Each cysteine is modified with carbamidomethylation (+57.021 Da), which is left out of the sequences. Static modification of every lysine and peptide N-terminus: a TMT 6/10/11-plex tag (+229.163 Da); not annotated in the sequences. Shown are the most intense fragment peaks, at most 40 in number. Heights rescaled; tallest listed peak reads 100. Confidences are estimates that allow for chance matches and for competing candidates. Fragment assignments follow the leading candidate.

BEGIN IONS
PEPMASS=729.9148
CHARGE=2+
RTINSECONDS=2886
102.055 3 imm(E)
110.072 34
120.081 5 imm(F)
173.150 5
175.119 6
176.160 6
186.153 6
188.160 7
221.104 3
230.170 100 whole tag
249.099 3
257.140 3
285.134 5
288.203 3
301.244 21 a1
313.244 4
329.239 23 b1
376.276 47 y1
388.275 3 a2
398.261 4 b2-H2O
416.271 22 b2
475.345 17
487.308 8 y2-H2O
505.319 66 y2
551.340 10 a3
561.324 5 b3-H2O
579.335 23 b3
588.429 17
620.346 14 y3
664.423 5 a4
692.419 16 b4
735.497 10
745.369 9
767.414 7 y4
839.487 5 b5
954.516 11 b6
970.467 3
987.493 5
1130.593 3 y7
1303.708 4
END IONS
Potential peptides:
  VSYIFN[Deamidated]EK	almost certain
Modified residues: deamidation on N6
Calculated mass: 1457.8172 Da
Cleavages seen: 7 of 7
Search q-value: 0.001
Protein: Myomesin-1 (Myom1, Q62234)
Residues: 1257-1264
Precursor neutral mass: 1457.815 Da
Stretches of unproven order: none

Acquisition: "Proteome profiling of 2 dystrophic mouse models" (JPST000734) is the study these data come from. Sample origin: Mus musculus. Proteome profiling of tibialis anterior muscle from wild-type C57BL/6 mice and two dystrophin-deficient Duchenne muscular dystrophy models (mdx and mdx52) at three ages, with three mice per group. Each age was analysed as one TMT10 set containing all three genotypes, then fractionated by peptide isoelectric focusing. The sample: strain: C57BL/6 background; material: tibialis anterior muscle; health: mixed: healthy and Duchenne muscular dystrophy models; time: 80 weeks of age; multiplexed genotypes: wild type, mdx, mdx52 (3 mice each); fraction: IEF fraction 36. Digestion: trypsin. These are HCD spectra acquired on Q Exactive.